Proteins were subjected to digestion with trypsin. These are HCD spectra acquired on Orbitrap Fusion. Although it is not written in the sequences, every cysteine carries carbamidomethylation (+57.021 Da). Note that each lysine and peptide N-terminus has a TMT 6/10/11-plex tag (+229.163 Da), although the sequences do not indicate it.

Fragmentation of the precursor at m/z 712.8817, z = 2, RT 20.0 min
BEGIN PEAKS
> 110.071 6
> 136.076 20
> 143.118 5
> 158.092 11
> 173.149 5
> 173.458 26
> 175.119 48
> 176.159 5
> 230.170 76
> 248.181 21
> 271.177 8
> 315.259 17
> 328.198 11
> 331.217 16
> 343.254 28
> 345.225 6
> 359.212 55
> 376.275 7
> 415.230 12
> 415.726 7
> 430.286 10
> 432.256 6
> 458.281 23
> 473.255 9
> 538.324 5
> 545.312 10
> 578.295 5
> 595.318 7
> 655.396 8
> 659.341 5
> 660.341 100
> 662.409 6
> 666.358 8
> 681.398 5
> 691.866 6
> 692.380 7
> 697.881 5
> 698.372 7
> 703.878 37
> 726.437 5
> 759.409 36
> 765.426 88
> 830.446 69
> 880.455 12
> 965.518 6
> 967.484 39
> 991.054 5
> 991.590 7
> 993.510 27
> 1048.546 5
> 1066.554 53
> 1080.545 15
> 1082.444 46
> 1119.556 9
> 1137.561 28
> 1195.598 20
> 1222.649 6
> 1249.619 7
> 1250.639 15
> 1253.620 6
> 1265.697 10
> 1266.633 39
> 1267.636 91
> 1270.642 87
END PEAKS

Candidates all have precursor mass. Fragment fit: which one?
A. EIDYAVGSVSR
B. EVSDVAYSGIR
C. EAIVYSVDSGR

B
Count of matched b and y ions: 4 for A, 19 for B and 4 for C.

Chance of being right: 0.99
Fragment matches:
ion	m/z
b4	660.341
y7	765.426
intact tag	230.170
b6	830.446
b1	359.212
y10	1066.554
y1	175.119
y9	967.484
prec-18(2+)	703.878
b5	759.409
b9	1137.561
b7	993.510
b2	458.281
immonium Y	136.076
a1	331.217
b10	1250.639
b8	1080.545
y4-17	415.230
y8	880.455
y1-17	158.092
y3-17	328.198
a2	430.286
b3	545.312
b9-18	1119.556
y6	666.358
y2-17	271.177
y5	595.318
a7	965.518
a10	1222.649
y4	432.256
y3	345.225
y10-18	1048.546
y5-17	578.295